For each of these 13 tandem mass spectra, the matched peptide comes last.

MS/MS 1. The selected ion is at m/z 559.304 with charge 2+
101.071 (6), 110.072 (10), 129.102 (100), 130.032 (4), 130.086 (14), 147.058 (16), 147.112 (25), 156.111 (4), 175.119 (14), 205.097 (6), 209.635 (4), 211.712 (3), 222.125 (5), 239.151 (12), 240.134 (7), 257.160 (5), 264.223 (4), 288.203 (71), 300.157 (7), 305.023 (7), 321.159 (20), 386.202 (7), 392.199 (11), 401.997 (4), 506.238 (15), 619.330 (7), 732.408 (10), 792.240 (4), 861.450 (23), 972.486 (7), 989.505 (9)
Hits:
* KQELINAC[+71.0371]K - 90%
Interpreted peaks: 101.071 (imm Q), 129.102 (y1-H2O), 130.086 (y1-NH3), 147.112 (y1), 239.151 (b2-H2O), 240.134 (b2-NH3), 257.160 (b2), 321.159 (y2), 386.202 (b3), 392.199 (y3), 506.238 (y4), 619.330 (y5), 732.408 (y6), 861.450 (y7), 972.486 (y8-NH3), 989.505 (y8)

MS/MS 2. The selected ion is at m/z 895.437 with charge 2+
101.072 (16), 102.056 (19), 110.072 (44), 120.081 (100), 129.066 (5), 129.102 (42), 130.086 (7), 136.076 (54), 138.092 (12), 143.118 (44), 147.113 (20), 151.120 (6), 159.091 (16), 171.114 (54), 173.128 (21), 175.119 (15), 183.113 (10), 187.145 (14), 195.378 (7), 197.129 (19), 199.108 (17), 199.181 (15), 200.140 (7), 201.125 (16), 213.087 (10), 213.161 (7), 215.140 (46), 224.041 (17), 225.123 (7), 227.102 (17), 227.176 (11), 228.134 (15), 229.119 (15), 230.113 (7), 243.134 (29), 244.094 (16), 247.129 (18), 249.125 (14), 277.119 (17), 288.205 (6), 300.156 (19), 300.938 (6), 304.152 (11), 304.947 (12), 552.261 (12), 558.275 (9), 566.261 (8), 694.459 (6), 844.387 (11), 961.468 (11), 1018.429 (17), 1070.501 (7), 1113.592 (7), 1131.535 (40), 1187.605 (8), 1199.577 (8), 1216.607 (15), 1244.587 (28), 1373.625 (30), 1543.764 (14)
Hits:
* FEITSHEC[+71.0371]LIEIGLD - 90%
Interpreted peaks: 102.056 (imm E), 110.072 (imm H), 120.081 (imm F), 229.119 (y2-H2O), 247.129 (y2), 249.125 (a2), 277.119 (b2), 300.156 (int. EIG), 304.152 (y3), 566.261 (b9++), 844.387 (b7), 1018.429 (b8), 1131.535 (b9), 1216.607 (a10), 1244.587 (b10), 1373.625 (b11), 1543.764 (b13)

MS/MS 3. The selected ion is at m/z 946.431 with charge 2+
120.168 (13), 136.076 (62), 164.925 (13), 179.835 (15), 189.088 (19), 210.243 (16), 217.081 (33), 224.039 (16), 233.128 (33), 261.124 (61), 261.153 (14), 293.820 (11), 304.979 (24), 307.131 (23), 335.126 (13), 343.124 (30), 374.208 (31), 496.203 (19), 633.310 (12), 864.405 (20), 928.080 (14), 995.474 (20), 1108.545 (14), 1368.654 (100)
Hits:
* SESGYPYIMFQDNVNK - 90%
Modifications: none; Chemical formula: C84H122N20O28S; Residues the ladder does not order: S1-E2, S3-Y5, P6-Y7, F10-V14, N15-K16
Interpreted peaks: 136.076 (imm Y), 189.088 (a2), 217.081 (b2), 233.128 (int. YP-CO), 261.124 (int. YP), 261.153 (y2), 343.124 (b4-H2O), 374.208 (int. PYI), 864.405 (y7), 995.474 (y8), 1108.545 (y9), 1368.654 (y11)

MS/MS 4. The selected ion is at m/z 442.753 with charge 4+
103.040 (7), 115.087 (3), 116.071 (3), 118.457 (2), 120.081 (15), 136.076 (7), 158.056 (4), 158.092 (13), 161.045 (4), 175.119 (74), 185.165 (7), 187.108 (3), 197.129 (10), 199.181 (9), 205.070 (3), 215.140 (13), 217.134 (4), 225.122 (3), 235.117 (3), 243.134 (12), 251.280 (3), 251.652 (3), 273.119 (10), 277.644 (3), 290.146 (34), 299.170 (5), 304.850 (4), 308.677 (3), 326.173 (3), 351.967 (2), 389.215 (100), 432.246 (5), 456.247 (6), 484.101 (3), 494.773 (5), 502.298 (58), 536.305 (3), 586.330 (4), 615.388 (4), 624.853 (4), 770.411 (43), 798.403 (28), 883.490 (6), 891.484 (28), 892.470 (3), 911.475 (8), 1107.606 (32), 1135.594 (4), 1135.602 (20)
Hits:
* EIIPHRYPFLLVDR - 90%
Modifications: none; Chemical formula: C84H130N22O20; Residues the ladder does not order: E1-I2, I3-F9
Interpreted peaks: 120.081 (imm F), 136.076 (imm Y), 158.092 (y1-NH3), 175.119 (y1), 215.140 (a2), 225.122 (b2-H2O), 235.117 (int. PH), 243.134 (b2), 251.652 (y4++), 273.119 (y2-NH3), 290.146 (y2), 389.215 (y3), 494.773 (b8-H2O++), 502.298 (y4), 615.388 (y5), 624.853 (b10-H2O++), 798.403 (int. PHRYPF), 891.484 (b7-H2O), 892.470 (b7-NH3), 1135.602 (b9-H2O)

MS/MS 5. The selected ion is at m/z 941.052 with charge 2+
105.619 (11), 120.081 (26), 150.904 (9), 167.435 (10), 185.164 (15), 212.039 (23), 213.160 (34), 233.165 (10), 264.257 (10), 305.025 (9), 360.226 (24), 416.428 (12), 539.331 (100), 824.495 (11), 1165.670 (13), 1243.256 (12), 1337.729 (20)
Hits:
* VLFIATANNLATIPGPLR - 90%
Modifications: none; Chemical formula: C87H145N23O23; Residues the ladder does not order: V1-L2, I4-A5, T6-A7, N8-L10, A11-I13, P14-R18
Interpreted peaks: 120.081 (imm F), 185.164 (a2), 213.160 (b2), 360.226 (b3), 539.331 (y5), 824.495 (y8), 1165.670 (y11), 1337.729 (y13)

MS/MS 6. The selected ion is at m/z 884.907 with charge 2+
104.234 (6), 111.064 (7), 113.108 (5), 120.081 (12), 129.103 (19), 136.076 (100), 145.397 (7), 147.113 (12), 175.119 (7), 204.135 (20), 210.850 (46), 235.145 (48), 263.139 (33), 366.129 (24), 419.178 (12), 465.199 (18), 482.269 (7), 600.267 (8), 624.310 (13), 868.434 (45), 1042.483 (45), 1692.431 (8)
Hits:
* VYSDYVC[+71.0371]PFC[+71.0371]FVGK - 90%
Interpreted peaks: 120.081 (imm F), 129.103 (y1-H2O), 136.076 (imm Y), 147.113 (y1), 204.135 (y2), 235.145 (a2), 263.139 (b2), 366.129 (int. YSD), 465.199 (b4), 624.310 (y5), 868.434 (y7), 1042.483 (y8)

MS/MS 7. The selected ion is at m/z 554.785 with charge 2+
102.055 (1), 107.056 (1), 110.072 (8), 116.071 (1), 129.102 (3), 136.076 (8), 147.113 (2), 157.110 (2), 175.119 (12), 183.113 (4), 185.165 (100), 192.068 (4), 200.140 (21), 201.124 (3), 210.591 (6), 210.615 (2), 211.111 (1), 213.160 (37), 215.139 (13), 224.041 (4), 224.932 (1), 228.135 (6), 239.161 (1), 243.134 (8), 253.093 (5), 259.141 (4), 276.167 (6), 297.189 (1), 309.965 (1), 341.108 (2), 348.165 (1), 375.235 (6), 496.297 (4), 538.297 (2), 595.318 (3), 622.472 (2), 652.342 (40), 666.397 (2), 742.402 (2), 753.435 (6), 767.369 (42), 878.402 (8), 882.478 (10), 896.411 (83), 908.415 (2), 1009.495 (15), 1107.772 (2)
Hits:
* VLEDGGYVTR - 99%
Modifications: none; Chemical formula: C48H77N13O17; Residues the ladder does not order: none
Interpreted peaks: 102.055 (imm E), 136.076 (imm Y), 157.110 (y1-H2O), 175.119 (y1), 183.113 (int. VT-H2O), 185.165 (a2), 201.124 (int. VT), 213.160 (b2), 215.139 (int. LE-CO), 243.134 (int. LE), 259.141 (y2-NH3), 276.167 (y2), 375.235 (y3), 538.297 (y4), 595.318 (y5), 652.342 (y6), 767.369 (y7), 878.402 (y8-H2O), 896.411 (y8), 1009.495 (y9)

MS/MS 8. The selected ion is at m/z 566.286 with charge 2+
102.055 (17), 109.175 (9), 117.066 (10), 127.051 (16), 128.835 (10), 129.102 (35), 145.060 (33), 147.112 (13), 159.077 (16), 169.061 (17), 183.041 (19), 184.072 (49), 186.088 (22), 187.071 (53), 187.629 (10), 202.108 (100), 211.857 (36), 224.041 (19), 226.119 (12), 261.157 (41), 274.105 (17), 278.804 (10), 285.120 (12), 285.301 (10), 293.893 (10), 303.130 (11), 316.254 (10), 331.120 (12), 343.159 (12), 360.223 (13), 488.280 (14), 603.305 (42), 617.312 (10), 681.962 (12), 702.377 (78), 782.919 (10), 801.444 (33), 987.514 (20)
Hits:
* GSGEVVDQVNK - 99%
Modifications: none; Chemical formula: C46H78N14O19; Residues the ladder does not order: G1-S2, G3-E4
Interpreted peaks: 102.055 (imm E), 117.066 (a2), 127.051 (b2-H2O), 129.102 (y1-H2O), 145.060 (b2), 147.112 (y1), 159.077 (int. GE-CO), 169.061 (int. GE-H2O), 184.072 (b3-H2O), 187.071 (int. GE), 261.157 (y2), 303.130 (a4), 331.120 (b4), 343.159 (int. VDQ), 360.223 (y3), 488.280 (y4), 603.305 (y5), 702.377 (y6), 801.444 (y7), 987.514 (y9)

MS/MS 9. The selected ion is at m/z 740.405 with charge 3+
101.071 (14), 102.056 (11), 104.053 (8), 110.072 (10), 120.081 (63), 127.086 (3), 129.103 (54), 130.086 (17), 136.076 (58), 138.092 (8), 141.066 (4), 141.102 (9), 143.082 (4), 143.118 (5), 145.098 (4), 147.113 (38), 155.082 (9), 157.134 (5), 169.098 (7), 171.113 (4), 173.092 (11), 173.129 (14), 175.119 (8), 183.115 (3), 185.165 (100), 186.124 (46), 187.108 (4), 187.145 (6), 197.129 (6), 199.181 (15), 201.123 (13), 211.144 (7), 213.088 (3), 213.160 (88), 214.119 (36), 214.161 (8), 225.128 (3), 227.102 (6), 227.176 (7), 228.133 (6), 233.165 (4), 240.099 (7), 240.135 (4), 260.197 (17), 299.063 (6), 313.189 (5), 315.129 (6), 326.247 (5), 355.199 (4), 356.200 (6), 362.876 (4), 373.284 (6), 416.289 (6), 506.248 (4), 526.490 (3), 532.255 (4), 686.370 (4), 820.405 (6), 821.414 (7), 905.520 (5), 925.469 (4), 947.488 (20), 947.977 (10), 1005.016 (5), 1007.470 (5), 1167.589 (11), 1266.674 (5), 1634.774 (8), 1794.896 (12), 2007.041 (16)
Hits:
* VLIVDDEMLARDELAYLLK - 90%
Modifications: none; Chemical formula: C100H167N23O31S; Residues the ladder does not order: V1-L2, D5-Y16
Interpreted peaks: 102.056 (imm E), 104.053 (imm M), 129.103 (y1-H2O), 130.086 (y1-NH3), 136.076 (imm Y), 147.113 (y1), 185.165 (a2), 187.145 (y3++), 199.181 (int. LI-CO), 213.160 (b2), 227.176 (int. LI), 260.197 (y2), 326.247 (b3), 373.284 (y3), 947.488 (y16++), 1794.896 (y15), 2007.041 (y17)

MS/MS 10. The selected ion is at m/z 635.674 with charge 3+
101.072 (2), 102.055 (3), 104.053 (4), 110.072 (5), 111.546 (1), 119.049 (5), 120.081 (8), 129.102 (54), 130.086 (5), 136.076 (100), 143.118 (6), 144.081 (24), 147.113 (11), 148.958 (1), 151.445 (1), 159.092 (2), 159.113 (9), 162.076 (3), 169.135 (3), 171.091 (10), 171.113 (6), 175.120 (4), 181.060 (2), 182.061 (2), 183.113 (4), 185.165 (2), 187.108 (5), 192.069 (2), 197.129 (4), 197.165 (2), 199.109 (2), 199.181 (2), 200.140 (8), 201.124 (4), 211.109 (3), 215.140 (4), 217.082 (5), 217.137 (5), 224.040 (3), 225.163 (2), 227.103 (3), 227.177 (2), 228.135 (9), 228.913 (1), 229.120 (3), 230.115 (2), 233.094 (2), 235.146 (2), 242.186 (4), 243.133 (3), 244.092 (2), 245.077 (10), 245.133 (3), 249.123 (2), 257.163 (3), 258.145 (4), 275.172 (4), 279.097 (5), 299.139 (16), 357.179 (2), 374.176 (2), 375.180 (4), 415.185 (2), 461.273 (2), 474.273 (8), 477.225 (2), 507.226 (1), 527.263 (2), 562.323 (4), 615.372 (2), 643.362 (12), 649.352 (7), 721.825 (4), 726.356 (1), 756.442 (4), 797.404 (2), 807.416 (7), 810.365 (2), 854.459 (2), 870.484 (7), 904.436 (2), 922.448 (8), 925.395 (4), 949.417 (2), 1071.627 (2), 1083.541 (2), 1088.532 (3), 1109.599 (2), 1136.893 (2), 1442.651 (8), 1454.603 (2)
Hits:
* KLGMNVLNLDGTSTSVQK - 99%
Modifications: none; Chemical formula: C80H141N23O28S; Residues the ladder does not order: K1-L2, G3-V6, G11-T12, S15-V16
Interpreted peaks: 101.072 (imm Q), 104.053 (imm M), 129.102 (y1-H2O), 130.086 (y1-NH3), 147.113 (y1), 225.163 (b2-NH3), 242.186 (b2), 258.145 (y2-NH3), 275.172 (y2), 461.273 (y4), 527.263 (b5-NH3), 562.323 (y5), 643.362 (b6), 649.352 (y6), 756.442 (b7), 807.416 (y8), 870.484 (b8), 904.436 (y9-H2O), 922.448 (y9)

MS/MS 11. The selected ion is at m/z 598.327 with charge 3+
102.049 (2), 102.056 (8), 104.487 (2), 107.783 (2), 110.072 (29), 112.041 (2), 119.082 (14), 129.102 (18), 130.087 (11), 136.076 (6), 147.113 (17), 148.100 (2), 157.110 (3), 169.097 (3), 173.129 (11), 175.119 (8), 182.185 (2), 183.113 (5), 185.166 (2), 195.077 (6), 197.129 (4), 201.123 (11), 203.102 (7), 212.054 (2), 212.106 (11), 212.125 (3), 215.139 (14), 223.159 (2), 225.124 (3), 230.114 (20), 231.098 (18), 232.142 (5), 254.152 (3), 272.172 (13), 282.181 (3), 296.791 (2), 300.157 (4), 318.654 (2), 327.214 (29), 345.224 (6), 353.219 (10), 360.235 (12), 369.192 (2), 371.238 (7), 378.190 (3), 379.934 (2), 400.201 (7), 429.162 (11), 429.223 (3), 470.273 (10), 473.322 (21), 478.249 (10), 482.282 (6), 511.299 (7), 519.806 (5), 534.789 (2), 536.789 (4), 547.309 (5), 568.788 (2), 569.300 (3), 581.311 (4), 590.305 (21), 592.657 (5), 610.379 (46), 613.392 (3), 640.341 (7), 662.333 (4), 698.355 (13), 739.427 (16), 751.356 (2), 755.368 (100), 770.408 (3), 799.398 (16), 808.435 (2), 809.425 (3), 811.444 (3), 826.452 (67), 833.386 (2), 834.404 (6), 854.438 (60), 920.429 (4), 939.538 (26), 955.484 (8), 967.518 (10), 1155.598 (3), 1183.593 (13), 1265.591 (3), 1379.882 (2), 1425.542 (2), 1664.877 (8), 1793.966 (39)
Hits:
* RAVPSEDVLSEHLGRK - 99%
Modifications: none; Chemical formula: C76H129N25O25; Residues the ladder does not order: R1-V3, P4-S5, G14-R15
Interpreted peaks: 102.056 (imm E), 110.072 (imm H), 129.102 (y1-H2O), 130.087 (y1-NH3), 147.113 (y1), 173.129 (int. LS-CO), 183.113 (int. LS-H2O), 197.129 (int. VP), 201.123 (int. LS), 327.214 (b3), 360.235 (y3), 378.190 (b7++), 429.162 (int. PSED), 470.273 (y8++), 473.322 (y4), 511.299 (b5), 519.806 (y9++), 592.657 (parent-NH3+++), 610.379 (y5), 640.341 (b6), 739.427 (y6), 755.368 (b7), 808.435 (y7-H2O), 809.425 (y7-NH3), 826.452 (y7), 854.438 (b8), 939.538 (y8), 967.518 (b9), 1155.598 (a11), 1183.593 (b11)

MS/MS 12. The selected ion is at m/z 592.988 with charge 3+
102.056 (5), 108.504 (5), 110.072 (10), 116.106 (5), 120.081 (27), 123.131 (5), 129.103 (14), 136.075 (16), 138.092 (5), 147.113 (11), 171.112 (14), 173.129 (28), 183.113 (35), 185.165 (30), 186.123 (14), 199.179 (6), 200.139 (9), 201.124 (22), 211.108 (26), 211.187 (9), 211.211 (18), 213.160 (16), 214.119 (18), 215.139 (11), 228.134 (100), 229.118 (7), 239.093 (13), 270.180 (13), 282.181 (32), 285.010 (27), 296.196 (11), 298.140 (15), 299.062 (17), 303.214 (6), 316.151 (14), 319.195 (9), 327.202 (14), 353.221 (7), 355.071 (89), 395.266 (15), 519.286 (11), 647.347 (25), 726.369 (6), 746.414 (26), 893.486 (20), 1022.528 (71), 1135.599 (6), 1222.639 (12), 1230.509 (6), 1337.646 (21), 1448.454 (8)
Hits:
* LNVLDSIEFVQSERK - 99%
Modifications: none; Chemical formula: C78H129N21O26; Residues the ladder does not order: L1-N2, L4-D5, S12-E13
Interpreted peaks: 102.056 (imm E), 120.081 (imm F), 129.103 (y1-H2O), 147.113 (y1), 173.129 (int. SI-CO), 183.113 (int. SI-H2O), 185.165 (int. VL-CO), 186.123 (int. NV-CO), 200.139 (a2), 201.124 (int. SI), 211.108 (b2-NH3), 213.160 (int. VL), 214.119 (int. NV), 228.134 (b2), 229.118 (int. LD), 298.140 (int. LDS-H2O), 303.214 (y2), 316.151 (int. LDS), 327.202 (b3), 519.286 (y4), 647.347 (y5), 746.414 (y6), 893.486 (y7), 1022.528 (y8), 1135.599 (y9), 1222.639 (y10)

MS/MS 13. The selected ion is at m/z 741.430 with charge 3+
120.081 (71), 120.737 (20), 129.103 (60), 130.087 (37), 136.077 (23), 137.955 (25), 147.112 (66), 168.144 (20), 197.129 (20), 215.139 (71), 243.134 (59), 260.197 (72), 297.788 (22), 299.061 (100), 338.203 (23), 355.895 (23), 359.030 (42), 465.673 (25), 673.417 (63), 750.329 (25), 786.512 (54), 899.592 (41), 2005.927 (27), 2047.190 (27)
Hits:
* [Gln->pyro-Glu]-QILTENRDKLELIAQTLLK - 90%
Modifications: cyclisation to pyroglutamate on the N-terminus; Chemical formula: C99H172N26O31; Residues the ladder does not order: Q1-L3, T4-E11, A14-L17
Interpreted peaks: 129.103 (y1-H2O), 130.087 (y1-NH3), 147.112 (y1), 197.129 (a2), 260.197 (y2), 338.203 (b3), 673.417 (y6), 786.512 (y7), 899.592 (y8)

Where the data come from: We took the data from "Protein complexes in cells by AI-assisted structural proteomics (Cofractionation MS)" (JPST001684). The sample under study is from Bacillus subtilis subsp. subtilis str. 168. Digestion was done with trypsin. Measurements were performed with Q Exactive as the instrument.